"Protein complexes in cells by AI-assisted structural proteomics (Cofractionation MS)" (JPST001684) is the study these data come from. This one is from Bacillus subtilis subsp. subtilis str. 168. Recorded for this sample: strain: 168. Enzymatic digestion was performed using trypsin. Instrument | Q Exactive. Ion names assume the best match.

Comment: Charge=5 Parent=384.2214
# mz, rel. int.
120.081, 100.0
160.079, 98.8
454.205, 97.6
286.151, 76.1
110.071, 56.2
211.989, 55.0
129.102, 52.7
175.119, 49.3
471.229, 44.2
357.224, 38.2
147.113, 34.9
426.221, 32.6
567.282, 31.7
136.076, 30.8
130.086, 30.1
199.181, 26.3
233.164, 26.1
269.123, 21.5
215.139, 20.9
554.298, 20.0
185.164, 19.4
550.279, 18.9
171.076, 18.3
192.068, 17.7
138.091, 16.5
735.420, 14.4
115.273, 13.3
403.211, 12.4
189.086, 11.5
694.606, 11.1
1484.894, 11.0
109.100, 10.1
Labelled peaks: 175.119 is y1 +R, 426.221 is y3 +HN, 735.420 is y6 +PVL, 554.298 is y9++ +ESR, 471.229 is b4, 454.205 is b4-NH3, 567.282 is b5-NH3, 110.071 is Imm-H
Matches:
- QRADLLIESRPVLHNR (90%)
Modified residues: none
Precursor mass error: +0.1 ppm
Explained intensity: 31%
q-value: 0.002
Taxon: Bacillus subtilis
Observed mass: 1916.071 Da